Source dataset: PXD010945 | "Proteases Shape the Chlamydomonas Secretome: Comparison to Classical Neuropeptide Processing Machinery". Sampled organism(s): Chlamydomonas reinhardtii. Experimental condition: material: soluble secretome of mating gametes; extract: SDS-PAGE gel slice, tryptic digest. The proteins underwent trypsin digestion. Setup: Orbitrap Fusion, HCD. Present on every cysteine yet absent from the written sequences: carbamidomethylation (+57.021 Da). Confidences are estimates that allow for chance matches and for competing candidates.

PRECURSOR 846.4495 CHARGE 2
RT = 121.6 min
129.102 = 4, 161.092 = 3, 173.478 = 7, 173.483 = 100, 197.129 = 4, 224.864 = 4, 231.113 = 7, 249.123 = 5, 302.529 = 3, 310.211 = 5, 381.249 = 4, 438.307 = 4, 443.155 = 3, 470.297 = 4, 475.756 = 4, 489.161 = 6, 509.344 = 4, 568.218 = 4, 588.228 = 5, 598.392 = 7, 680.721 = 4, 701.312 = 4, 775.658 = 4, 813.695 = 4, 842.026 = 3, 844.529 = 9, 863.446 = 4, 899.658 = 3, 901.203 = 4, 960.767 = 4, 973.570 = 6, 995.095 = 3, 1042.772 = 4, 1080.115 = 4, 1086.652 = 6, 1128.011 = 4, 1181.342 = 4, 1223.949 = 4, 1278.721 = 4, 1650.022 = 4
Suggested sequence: EFDDVLEFVKPVLAA
Confidence in the match: highly likely
Other candidates: none found
Chemical formula: C80H122N16O24
Calculated mass: 1690.8818 Da
Mass error: +1.6 ppm
Matched intensity: 25%
Bonds covered: 6 of 14
Protein match: palmitoyl-protein hydrolase (CHLRE_03g164350v5, A0A2K3DWL6)
Precursor neutral mass: 1690.884 Da
Peak assignments:
161.092,y2
249.123,a2
310.211,internal-PVL
381.249,internal-PVLA
438.307,internal-KPVL
470.297,y5
489.161,b4-H2O
588.228,b5-H2O
598.392,y6
701.312,b6-H2O
844.529,y8
973.570,y9
1086.652,y10